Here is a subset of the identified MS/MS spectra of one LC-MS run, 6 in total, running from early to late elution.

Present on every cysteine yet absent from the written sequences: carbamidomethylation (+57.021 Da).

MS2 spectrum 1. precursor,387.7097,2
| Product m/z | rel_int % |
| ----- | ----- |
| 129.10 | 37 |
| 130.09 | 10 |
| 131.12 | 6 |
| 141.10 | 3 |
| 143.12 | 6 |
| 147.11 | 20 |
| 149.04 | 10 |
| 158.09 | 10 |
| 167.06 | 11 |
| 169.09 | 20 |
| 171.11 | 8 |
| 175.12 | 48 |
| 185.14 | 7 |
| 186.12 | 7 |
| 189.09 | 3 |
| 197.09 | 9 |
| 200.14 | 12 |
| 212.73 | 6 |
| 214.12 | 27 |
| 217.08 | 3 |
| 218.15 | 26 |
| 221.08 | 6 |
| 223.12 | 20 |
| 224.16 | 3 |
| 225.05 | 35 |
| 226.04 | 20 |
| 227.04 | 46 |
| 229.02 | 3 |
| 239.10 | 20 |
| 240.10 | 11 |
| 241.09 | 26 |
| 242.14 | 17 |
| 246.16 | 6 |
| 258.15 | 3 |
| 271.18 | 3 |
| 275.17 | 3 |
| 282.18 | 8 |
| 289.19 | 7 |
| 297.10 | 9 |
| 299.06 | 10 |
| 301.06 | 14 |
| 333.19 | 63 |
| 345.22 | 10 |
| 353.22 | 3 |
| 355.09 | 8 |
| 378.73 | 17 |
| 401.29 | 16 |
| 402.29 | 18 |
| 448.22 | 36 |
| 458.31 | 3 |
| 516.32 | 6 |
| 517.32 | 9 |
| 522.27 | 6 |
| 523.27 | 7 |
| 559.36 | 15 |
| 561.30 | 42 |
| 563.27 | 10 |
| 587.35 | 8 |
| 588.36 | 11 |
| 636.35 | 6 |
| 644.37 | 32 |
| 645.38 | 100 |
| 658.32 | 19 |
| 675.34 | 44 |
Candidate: VNIDGTR (99%)
Fragment assignments: y(1) = 175.12, y(3) = 333.19, y(4) = 448.22, y(5) = 561.30, y(6) = 675.34, b(2) = 214.12, y(1)-NH3 = 158.09, y(6)-NH3 = 658.32, b(2)-NH3 = 197.09, a(2) = 186.12
Apparently also in the isolation window: KGADILR (2+, m/z 386.74): y(3) = 401.29, y(4) = 516.32, y(5) = 587.35, y(6) = 644.37

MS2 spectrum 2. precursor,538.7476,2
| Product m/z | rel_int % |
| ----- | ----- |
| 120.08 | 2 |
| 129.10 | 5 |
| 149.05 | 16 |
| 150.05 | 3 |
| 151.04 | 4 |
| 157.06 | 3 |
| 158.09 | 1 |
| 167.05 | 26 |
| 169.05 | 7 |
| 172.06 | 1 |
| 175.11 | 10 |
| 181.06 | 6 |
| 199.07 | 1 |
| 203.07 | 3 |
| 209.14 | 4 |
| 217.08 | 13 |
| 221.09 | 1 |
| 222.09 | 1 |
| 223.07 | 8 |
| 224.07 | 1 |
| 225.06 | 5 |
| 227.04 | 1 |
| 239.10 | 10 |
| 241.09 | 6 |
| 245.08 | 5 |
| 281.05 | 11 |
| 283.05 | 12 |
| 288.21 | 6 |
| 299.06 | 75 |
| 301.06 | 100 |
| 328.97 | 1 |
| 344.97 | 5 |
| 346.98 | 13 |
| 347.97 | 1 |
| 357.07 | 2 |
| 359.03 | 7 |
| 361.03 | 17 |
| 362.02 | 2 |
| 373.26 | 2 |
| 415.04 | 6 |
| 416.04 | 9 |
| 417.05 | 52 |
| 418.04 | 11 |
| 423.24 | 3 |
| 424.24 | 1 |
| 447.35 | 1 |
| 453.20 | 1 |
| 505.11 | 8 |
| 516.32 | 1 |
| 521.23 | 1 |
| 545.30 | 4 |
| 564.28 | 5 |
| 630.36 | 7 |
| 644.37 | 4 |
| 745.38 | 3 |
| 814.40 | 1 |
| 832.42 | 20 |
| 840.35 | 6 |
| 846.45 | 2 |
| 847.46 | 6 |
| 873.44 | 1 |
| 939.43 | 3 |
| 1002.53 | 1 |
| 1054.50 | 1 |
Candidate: DESDNVELR (90%)
Fragment assignments: y(2) = 288.21, y(4) = 516.32, y(5) = 630.36, y(6) = 745.38, y(7) = 832.42, b(2) = 245.08, y(1)-NH3 = 158.09, y(7)-H2O = 814.40, a(2) = 217.08

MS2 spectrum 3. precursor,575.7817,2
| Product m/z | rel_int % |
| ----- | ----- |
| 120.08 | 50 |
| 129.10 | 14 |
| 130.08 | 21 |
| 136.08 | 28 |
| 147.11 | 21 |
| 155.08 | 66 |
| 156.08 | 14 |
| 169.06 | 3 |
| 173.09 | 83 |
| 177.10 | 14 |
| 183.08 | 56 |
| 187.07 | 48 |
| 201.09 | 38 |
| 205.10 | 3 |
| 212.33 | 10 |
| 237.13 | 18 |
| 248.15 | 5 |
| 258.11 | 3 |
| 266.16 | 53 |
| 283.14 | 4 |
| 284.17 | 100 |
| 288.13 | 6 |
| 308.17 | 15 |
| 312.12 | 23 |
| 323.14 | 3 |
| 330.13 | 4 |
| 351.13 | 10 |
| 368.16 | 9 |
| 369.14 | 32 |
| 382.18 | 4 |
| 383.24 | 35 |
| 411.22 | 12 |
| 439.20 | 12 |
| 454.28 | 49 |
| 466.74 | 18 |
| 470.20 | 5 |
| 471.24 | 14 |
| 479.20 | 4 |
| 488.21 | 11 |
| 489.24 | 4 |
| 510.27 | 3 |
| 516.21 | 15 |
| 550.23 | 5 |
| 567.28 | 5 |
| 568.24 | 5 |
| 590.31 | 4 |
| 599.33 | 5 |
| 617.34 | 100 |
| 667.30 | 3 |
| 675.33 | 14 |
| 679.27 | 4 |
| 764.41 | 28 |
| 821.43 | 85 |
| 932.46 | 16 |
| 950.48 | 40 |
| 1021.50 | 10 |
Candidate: EAEGFYAVHK (99%)
Fragment assignments: y(1) = 147.11, y(2) = 284.17, y(3) = 383.24, y(4) = 454.28, y(5) = 617.34, y(6) = 764.41, y(7) = 821.43, y(7)++ = 411.22, y(8) = 950.48, y(9) = 1021.50, b(2) = 201.09, b(3) = 330.13, y(1)-H2O = 129.10, y(2)-H2O = 266.16, y(8)-H2O = 932.46, y(8)-H2O++ = 466.74, b(2)-H2O = 183.08, b(3)-H2O = 312.12, b(4)-H2O = 369.14, b(5)-H2O = 516.21, b(6)-H2O = 679.27, a(2) = 173.09, int(EG-H2O) = 169.06, int(GF-CO) = 177.10, int(EG) = 187.07, int(GF) = 205.10, int(VH) = 237.13, int(AEG) = 258.11, int(AVH) = 308.17, int(GFY) = 368.16, int(FYA) = 382.18, int(GFYA) = 439.20, int(YAVH) = 471.24, imm F = 120.08, imm Y = 136.08

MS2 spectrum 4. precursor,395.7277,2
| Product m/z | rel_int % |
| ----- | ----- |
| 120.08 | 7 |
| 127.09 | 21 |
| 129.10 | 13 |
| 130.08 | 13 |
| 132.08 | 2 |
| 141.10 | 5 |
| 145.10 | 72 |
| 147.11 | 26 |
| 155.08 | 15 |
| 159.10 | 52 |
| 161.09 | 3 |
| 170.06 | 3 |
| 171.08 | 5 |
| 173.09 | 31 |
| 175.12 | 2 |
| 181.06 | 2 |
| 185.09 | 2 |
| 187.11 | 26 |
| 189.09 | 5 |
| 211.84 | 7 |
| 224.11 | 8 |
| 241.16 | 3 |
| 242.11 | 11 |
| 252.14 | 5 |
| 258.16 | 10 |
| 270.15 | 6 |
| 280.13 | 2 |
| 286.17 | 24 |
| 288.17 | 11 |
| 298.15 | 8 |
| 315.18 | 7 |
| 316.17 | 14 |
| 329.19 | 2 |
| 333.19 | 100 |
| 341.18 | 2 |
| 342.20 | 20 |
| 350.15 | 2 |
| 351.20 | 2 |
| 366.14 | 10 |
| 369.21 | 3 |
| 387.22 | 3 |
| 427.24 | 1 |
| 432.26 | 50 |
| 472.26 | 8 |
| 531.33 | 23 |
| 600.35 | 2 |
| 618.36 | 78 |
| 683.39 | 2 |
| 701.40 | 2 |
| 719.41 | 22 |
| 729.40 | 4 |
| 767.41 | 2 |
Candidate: ATSVVWK (99%)
Fragment assignments: y(1) = 147.11, y(2) = 333.19, y(3) = 432.26, y(4) = 531.33, y(5) = 618.36, y(6) = 719.41, b(2) = 173.09, y(1)-H2O = 129.10, y(1)-NH3 = 130.08, y(2)-H2O = 315.18, y(2)-NH3 = 316.17, y(5)-H2O = 600.35, y(6)-H2O = 701.40, y(6)-H2O++ = 351.20, b(2)-H2O = 155.08, b(3)-H2O = 242.11, b(4)-H2O = 341.18, a(2) = 145.10, int(TS-CO) = 161.09, int(TS-H2O) = 171.08, int(TS) = 189.09, int(TSVV) = 387.22, int(SVVW) = 472.26

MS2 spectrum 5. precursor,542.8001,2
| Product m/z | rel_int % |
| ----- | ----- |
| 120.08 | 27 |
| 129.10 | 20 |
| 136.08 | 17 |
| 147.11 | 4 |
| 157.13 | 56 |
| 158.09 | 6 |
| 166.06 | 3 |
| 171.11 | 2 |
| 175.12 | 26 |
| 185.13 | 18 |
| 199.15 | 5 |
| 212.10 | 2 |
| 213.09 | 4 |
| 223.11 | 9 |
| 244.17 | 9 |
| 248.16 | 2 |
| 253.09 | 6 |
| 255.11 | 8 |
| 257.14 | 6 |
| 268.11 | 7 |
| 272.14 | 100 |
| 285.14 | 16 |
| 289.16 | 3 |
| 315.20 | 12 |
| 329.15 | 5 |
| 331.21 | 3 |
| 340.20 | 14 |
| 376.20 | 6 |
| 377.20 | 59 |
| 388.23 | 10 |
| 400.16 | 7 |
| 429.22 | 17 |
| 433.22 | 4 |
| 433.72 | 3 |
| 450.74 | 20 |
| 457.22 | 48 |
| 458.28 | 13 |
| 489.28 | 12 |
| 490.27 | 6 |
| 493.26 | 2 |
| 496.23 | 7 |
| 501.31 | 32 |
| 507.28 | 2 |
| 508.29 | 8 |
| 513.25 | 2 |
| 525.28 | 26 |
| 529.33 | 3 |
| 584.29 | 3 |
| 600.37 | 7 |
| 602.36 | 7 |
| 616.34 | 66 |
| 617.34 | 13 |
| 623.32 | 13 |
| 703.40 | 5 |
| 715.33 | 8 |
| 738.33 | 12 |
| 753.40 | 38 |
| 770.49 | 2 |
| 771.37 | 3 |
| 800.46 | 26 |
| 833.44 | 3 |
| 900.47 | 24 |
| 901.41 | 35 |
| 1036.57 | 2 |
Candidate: ALFHDIVNR (99%)
Fragment assignments: y(1) = 175.12, y(2) = 289.16, y(3) = 388.23, y(4) = 501.31, y(5) = 616.34, y(6) = 753.40, y(6)++ = 377.20, y(7) = 900.47, y(7)++ = 450.74, y(8)++ = 507.28, b(2) = 185.13, b(5) = 584.29, y(1)-NH3 = 158.09, y(2)-NH3 = 272.14, a(2) = 157.13, int(HD) = 253.09, int(FH-CO) = 257.14, int(FH) = 285.14, int(FHD) = 400.16, int(LFHD) = 513.25, imm F = 120.08

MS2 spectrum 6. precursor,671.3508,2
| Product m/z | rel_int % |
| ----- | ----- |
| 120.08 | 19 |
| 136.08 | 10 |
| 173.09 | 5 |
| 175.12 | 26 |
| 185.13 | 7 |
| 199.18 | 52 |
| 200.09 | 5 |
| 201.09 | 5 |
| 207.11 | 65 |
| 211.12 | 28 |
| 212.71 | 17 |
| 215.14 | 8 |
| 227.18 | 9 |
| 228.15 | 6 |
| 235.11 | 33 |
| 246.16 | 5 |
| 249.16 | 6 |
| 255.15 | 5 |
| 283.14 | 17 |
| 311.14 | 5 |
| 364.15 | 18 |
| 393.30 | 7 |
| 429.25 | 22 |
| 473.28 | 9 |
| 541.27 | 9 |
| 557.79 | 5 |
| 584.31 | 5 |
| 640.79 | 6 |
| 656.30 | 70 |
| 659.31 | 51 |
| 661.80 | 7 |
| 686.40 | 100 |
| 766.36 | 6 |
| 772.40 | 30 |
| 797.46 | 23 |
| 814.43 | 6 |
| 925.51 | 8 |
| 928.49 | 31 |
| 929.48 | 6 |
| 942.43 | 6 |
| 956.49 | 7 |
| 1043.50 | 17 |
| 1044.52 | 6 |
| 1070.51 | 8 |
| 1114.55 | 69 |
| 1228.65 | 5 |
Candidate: ARPTDDPFGIPR (90%)
Fragment assignments: y(1) = 175.12, y(6) = 686.40, y(10) = 1114.55, y(10)++ = 557.79, b(2) = 228.15, b(5) = 541.27, b(6) = 656.30, y(2)-NH3 = 255.15, imm F = 120.08

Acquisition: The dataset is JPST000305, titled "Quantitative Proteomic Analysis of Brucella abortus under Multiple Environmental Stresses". The sample was taken from Brucella abortus. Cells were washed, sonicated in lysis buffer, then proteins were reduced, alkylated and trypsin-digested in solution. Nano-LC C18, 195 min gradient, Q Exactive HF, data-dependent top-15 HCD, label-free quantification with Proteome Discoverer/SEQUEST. Recorded for this sample: strain: 104-M; material: cells. Enzymatic digestion was performed using trypsin.